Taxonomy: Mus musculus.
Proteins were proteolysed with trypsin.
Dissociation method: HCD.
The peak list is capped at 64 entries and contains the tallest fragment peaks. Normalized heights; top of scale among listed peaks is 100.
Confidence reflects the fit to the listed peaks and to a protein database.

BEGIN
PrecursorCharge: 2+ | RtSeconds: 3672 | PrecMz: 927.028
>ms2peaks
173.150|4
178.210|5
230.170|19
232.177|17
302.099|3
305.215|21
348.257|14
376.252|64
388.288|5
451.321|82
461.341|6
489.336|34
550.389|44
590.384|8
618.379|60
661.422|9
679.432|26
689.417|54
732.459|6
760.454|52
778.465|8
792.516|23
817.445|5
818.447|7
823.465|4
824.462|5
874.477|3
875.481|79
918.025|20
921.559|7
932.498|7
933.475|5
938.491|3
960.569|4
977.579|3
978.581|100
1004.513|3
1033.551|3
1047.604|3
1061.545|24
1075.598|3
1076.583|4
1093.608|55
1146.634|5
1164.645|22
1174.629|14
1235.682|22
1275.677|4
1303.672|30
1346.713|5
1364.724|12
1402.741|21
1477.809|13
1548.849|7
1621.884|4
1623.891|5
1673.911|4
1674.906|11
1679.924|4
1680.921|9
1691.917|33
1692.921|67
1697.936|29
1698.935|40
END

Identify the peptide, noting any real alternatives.
[+304.2071]-ALEAAN[+0.9840]GELEVK[+304.2071]
Estimated probability: 0.99

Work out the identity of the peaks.
y1 +K[+304.2071]: 451.321
y2 +V: 550.389
y3 +E: 679.432
y4 +L: 792.516
y5 +E: 921.559
y6 +G: 978.581
y7 +N[+0.9840]: 1093.608
y8 +A: 1164.645
y9 +A: 1235.682
y10 +E: 1364.724
y11 +L: 1477.809
b1 +[+304.2071]-A: 376.252
b2 +L: 489.336
b3 +E: 618.379
b4 +A: 689.417
b5 +A: 760.454
b6 +N[+0.9840]: 875.481
b7 +G: 932.498
b8 +E: 1061.545
b9 +L: 1174.629
b10 +E: 1303.672
b11 +V: 1402.741
y3-H2O: 661.422
y6-H2O: 960.569
y7-H2O: 1075.598
y7-NH3: 1076.583
y8-H2O: 1146.634
y10-H2O: 1346.713
a1: 348.257
a2: 461.341
a3: 590.384
a5: 732.459
a8: 1033.551
a10: 1275.677
p-H2O²⁺: 918.025
internal N[+0.9840]GE: 302.099
tag ion: 305.215

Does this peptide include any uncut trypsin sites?
Count: 0.

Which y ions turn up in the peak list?
y1, y2, y3, y4, y5, y6, y7, y8, y9, y10 and y11.

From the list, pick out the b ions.
b1, b2, b3, b4, b5, b6, b7, b8, b9, b10 and b11.

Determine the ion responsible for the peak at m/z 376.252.
The peak at m/z 376.252 belongs to b1, i.e. the first residue (A), charge 1+.